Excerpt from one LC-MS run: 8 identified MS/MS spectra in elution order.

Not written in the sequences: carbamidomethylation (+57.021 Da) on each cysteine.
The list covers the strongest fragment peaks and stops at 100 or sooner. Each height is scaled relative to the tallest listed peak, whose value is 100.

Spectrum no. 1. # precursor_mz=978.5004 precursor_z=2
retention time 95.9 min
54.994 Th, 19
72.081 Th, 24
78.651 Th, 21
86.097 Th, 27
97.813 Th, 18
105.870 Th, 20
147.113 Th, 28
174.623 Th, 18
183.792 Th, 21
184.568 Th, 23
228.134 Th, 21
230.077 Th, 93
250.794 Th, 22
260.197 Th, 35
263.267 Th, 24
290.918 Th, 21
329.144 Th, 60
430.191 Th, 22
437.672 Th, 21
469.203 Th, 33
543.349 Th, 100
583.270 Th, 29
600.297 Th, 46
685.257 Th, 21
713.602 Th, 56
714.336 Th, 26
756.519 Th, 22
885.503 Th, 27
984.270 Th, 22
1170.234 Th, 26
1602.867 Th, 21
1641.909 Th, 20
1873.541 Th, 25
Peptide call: DNVTGLNLEDPSSAPSVIK (high)
Mods: none
From protein: PITH domain-containing protein (CNAG_02965, J9VH40)
Residues: 41-59
What each peak is: 147.113 -> y1 | 260.197 -> y2 | 543.349 -> y5 | 885.503 -> y9 | 230.077 -> b2 | 329.144 -> b3 | 430.191 -> b4 | 600.297 -> b6 | 714.336 -> b7 | 469.203 -> b5-H2O | 583.270 -> b6-NH3 | 228.134 -> internal LN | 72.081 -> immonium V | 86.097 -> immonium L/I

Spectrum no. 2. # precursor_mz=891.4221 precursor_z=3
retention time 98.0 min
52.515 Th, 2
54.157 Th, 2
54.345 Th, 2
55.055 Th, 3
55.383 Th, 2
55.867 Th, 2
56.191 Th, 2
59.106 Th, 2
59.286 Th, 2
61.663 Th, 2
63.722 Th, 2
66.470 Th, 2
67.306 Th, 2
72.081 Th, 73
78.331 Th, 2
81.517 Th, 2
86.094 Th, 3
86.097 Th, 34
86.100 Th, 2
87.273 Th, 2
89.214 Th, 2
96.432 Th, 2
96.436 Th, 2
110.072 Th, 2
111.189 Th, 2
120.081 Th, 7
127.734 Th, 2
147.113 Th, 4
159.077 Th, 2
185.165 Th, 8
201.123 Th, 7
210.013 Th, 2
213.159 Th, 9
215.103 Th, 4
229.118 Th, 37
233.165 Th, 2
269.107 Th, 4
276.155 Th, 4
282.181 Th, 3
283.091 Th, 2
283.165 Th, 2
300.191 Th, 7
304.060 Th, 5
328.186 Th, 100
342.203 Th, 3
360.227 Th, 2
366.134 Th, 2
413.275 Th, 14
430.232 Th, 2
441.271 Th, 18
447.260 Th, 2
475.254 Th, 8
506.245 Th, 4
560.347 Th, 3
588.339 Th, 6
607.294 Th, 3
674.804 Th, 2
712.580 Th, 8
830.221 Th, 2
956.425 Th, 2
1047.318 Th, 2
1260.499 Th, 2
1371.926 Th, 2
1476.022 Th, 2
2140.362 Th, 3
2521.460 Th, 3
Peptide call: LDVLFNNAGIMHPDDDNAITTEEK (fairly high)
Mods: none
From protein: Short-chain dehydrogenase (CNAG_06764, J9VI22)
Residues: 90-113
What each peak is: 147.113 -> y1 | 276.155 -> y2 | 506.245 -> y4 | 607.294 -> y5 | 229.118 -> b2 | 328.186 -> b3 | 441.271 -> b4 | 588.339 -> b5 | 201.123 -> a2 | 300.191 -> a3 | 413.275 -> a4 | 560.347 -> a5 | 185.165 -> internal VL-CO | 213.159 -> internal VL | 215.103 -> internal DV | 269.107 -> internal MH | 360.227 -> internal VLF | 475.254 -> internal DVLF | 72.081 -> immonium V | 86.097 -> immonium L/I | 110.072 -> immonium H | 120.081 -> immonium F

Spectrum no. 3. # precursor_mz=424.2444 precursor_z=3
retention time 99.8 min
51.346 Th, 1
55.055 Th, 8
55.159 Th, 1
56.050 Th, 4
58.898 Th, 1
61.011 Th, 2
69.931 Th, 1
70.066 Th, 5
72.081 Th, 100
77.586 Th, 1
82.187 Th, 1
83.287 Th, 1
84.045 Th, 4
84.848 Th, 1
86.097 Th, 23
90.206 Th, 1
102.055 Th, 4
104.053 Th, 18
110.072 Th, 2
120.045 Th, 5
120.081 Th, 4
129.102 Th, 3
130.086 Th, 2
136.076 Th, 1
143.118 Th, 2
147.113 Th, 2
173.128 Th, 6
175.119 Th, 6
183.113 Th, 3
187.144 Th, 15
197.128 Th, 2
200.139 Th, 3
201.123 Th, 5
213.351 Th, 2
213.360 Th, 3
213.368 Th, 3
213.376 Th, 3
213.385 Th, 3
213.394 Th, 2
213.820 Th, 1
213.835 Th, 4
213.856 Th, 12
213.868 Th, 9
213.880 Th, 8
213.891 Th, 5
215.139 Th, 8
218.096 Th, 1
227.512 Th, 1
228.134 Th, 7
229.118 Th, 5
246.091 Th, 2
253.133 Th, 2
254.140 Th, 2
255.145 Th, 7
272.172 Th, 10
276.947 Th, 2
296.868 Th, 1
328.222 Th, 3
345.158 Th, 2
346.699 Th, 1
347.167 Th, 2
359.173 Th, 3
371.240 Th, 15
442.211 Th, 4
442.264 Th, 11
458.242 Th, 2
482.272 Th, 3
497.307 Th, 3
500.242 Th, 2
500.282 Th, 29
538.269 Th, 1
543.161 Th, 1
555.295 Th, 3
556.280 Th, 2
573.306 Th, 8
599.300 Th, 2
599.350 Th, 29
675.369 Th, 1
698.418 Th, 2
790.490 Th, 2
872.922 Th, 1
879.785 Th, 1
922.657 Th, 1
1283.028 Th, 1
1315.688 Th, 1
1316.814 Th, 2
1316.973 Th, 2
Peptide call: TILNMVVEVPR (high)
Mods: none
From protein: Inorganic pyrophosphatase (CNAG_02545, J9VM09)
Residues: 64-74
What each peak is: 175.119 -> y1 | 272.172 -> y2 | 371.240 -> y3 | 500.282 -> y4 | 599.350 -> y5 | 698.418 -> y6 | 215.139 -> b2 | 328.222 -> b3 | 442.264 -> b4 | 573.306 -> b5 | 255.145 -> y2-NH3 | 482.272 -> y4-H2O | 197.128 -> b2-H2O | 555.295 -> b5-H2O | 556.280 -> b5-NH3 | 187.144 -> a2 | 200.139 -> internal LN-CO | 201.123 -> internal VE-CO | 218.096 -> internal NM-CO | 228.134 -> internal LN | 229.118 -> internal VE | 246.091 -> internal NM | 345.158 -> internal NMV | 359.173 -> internal LNM | 458.242 -> internal LNMV | 70.066 -> immonium P | 72.081 -> immonium V | 84.045 -> immonium E-H2O | 86.097 -> immonium L/I | 102.055 -> immonium E | 104.053 -> immonium M

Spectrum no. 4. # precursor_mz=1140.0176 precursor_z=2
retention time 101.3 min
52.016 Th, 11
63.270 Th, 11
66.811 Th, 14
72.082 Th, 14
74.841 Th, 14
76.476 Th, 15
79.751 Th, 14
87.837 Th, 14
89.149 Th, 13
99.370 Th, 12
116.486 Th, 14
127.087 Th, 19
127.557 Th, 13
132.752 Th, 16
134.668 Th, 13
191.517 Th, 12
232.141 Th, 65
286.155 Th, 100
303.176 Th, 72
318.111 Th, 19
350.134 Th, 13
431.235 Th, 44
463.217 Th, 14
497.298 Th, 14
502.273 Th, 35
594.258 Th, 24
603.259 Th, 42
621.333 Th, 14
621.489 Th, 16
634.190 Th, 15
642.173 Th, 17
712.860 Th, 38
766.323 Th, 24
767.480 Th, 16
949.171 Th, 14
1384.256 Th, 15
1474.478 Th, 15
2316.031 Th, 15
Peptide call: VWMGEYLPEDTDGGNLAQAGR (fairly high)
Mods: none
From protein: Phosphoketolase (CNAG_06923, J9VR37)
Residues: 453-473
What each peak is: 232.141 -> y2 | 303.176 -> y3 | 431.235 -> y4 | 502.273 -> y5 | 286.155 -> b2 | 603.259 -> b5 | 766.323 -> b6 | 318.111 -> internal MGE | 350.134 -> internal GEY | 463.217 -> internal GEYL | 72.082 -> immonium V

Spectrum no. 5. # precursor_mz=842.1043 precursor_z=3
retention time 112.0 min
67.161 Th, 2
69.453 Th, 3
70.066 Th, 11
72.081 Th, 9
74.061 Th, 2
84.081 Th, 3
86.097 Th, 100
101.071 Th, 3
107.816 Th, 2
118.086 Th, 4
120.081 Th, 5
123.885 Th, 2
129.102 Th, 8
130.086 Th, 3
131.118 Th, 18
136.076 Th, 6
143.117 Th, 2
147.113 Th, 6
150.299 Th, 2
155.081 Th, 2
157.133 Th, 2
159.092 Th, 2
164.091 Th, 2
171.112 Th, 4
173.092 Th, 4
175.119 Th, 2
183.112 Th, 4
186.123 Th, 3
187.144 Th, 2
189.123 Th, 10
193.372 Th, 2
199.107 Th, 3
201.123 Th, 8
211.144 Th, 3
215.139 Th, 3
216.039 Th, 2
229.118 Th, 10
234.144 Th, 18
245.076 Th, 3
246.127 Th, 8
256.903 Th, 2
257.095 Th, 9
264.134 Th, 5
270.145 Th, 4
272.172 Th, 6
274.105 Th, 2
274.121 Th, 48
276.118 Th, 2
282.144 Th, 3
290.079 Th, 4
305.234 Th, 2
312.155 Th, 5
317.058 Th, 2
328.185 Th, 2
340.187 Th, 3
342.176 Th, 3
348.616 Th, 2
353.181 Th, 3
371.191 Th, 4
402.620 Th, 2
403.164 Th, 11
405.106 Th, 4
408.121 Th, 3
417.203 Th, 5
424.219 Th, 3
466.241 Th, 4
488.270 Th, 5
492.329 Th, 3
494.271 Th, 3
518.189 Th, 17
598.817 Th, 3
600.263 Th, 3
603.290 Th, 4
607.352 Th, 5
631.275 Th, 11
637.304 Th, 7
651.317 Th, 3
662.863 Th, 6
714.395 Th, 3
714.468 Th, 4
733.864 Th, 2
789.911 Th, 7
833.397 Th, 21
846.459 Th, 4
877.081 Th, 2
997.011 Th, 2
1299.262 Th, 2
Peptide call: ICEDILEVLDKHLIPSAASGESK (fairly high)
Mods: only the fixed ones
From protein: Protein BMH2 (CNAG_05235, J9VS17)
Residues: 96-118
What each peak is: 147.113 -> y1 | 74.061 -> y1(2+) | 234.144 -> y2 | 833.397 -> y9 | 417.203 -> y9(2+) | 598.817 -> y12(2+) | 662.863 -> y13(2+) | 274.121 -> b2 | 403.164 -> b3 | 518.189 -> b4 | 631.275 -> b5 | 789.911 -> b13(2+) | 846.459 -> b14(2+) | 129.102 -> y1-H2O | 130.086 -> y1-NH3 | 173.092 -> y3-H2O(2+) | 246.127 -> a2 | 201.123 -> internal DI-CO | 211.144 -> internal IP | 229.118 -> internal DI | 245.076 -> internal ED | 274.105 -> internal SGE | 290.079 -> internal CE | 328.185 -> internal VLD | 405.106 -> internal CED | 492.329 -> internal KHLI | 494.271 -> internal LDKH | 70.066 -> immonium P | 72.081 -> immonium V | 84.081 -> immonium K-NH3 | 86.097 -> immonium L/I

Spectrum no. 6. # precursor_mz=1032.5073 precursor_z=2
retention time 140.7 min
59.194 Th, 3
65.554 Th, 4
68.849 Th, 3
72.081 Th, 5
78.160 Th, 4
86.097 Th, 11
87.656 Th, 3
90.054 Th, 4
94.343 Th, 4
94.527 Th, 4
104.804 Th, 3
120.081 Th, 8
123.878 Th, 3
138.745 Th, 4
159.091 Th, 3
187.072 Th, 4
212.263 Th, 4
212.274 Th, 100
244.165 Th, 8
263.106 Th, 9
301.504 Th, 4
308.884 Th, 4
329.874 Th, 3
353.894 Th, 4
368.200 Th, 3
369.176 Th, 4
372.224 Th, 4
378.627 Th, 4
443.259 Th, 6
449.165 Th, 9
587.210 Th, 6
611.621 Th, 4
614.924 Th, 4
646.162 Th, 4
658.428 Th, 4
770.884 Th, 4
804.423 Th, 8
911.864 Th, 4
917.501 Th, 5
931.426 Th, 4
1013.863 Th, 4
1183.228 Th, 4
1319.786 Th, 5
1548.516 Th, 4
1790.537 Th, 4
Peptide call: DAFDSSLFTYLPTYAGAPK (fairly high)
Mods: none
From protein: Phosphoribosylformylglycinamidine synthase (CNAG_04192, J9VWG3)
Residues: 652-670
What each peak is: 244.165 -> y2 | 372.224 -> y4 | 443.259 -> y5 | 804.423 -> y8 | 917.501 -> y9 | 187.072 -> b2 | 449.165 -> b4 | 86.097 -> immonium L/I | 120.081 -> immonium F

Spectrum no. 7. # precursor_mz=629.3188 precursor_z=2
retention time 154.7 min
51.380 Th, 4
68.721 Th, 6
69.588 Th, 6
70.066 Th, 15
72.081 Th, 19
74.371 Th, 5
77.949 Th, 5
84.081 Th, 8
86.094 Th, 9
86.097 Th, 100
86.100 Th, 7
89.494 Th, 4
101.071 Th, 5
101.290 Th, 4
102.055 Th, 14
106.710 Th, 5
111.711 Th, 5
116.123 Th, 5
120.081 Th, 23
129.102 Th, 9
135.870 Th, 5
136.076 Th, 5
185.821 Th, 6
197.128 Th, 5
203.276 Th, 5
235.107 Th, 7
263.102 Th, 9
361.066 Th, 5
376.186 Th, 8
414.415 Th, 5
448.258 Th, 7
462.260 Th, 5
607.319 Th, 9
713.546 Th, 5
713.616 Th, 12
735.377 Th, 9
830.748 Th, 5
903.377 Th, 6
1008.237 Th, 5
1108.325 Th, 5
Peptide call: FDLFQGIFDR (fairly high)
Mods: none
From protein: Vacuolar protein (CNAG_01314, J9VKQ6)
Residues: 402-411
What each peak is: 607.319 -> y5 | 735.377 -> y6 | 263.102 -> b2 | 376.186 -> b3 | 235.107 -> a2 | 86.097 -> immonium L/I | 101.071 -> immonium Q | 120.081 -> immonium F

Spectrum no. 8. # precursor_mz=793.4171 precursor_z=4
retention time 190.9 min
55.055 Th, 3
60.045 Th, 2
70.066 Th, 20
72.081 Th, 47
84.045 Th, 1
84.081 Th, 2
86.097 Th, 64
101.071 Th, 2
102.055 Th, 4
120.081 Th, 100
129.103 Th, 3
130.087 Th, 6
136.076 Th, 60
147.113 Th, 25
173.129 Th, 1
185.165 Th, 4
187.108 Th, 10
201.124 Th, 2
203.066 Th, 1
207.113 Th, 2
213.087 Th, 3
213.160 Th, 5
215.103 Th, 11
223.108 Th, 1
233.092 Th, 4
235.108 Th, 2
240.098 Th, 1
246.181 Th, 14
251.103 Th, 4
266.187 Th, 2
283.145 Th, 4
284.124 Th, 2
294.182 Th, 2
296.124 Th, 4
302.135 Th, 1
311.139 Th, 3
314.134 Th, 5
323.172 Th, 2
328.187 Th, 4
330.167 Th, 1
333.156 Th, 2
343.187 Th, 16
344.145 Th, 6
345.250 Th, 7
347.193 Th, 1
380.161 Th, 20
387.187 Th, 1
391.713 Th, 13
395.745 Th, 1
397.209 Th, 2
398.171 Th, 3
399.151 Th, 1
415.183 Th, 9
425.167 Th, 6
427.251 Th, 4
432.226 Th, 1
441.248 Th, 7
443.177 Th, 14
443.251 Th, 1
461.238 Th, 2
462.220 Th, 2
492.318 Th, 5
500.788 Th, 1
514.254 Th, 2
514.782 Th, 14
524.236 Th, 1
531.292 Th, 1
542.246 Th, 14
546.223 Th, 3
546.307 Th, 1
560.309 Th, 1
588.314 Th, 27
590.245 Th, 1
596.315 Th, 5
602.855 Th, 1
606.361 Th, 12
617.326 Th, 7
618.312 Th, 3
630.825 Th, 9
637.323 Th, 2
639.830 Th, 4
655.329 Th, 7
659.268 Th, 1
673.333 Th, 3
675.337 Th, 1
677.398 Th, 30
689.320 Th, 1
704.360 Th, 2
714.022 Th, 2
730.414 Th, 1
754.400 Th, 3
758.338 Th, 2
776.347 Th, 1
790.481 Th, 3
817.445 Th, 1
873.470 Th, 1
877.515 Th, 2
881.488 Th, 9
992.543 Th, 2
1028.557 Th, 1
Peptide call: PPQPPAPPVFYSFPDTEVLVDSLANFVVK (high)
Mods: none
From protein: 6-phosphogluconolactonase (CNAG_01216, J9VKE5)
Residues: 2-30
What each peak is: 147.113 -> y1 | 246.181 -> y2 | 345.250 -> y3 | 173.129 -> y3(2+) | 492.318 -> y4 | 606.361 -> y5 | 677.398 -> y6 | 790.481 -> y7 | 395.745 -> y7(2+) | 877.515 -> y8 | 992.543 -> y9 | 546.307 -> y10(2+) | 602.855 -> y11(2+) | 873.470 -> y16(2+) | 323.172 -> b3 | 588.314 -> b6 | 881.488 -> b9 | 1028.557 -> b10 | 129.103 -> y1-H2O | 130.087 -> y1-NH3 | 185.165 -> internal VL-CO | 201.124 -> internal SL | 203.066 -> internal DS | 207.113 -> internal SF-CO | 213.087 -> internal PD | 213.160 -> internal VL | 223.108 -> internal YS-CO | 233.092 -> internal YS-H2O | 235.108 -> internal SF | 251.103 -> internal YS | 283.145 -> internal FY-CO | 284.124 -> internal VDS-H2O | 294.182 -> internal PPV | 296.124 -> internal PDT-H2O | 302.135 -> internal VDS | 311.139 -> internal FY | 314.134 -> internal PDT | 328.187 -> internal LVD | 330.167 -> internal TEV | 333.156 -> internal ANF | 380.161 -> internal FYS-H2O | 387.187 -> internal DSLA | 398.171 -> internal FYS | 432.226 -> internal ANFV | 441.248 -> internal PPVF | 443.177 -> internal PDTE | 443.251 -> internal TEVL | 542.246 -> internal PDTEV | 655.329 -> internal PDTEVL | 60.045 -> immonium S | 70.066 -> immonium P | 72.081 -> immonium V | 84.045 -> immonium E-H2O | 84.081 -> immonium K-NH3 | 86.097 -> immonium L/I | 101.071 -> immonium Q | 102.055 -> immonium E | 120.081 -> immonium F | 136.076 -> immonium Y
Probably mixed in: DVEAMGDFLLEQLTSLGVNAEK (3+), giving 215.103 -> b2 | 344.145 -> b3 | 347.193 -> y3 | 415.183 -> b4 | 461.238 -> y4 | 546.223 -> b5 | 617.326 -> y6 | 730.414 -> y7 | 817.445 -> y8

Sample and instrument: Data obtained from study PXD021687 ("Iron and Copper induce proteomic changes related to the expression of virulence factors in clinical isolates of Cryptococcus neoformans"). Material from Cryptococcus neoformans VNI was analysed. Conditions of this sample: strain: clinical isolate 2807 (VNI); material: cytoplasmic protein extract of yeast cells; medium: minimal medium. The digest was prepared with trypsin. Instrument used: Q Exactive HF.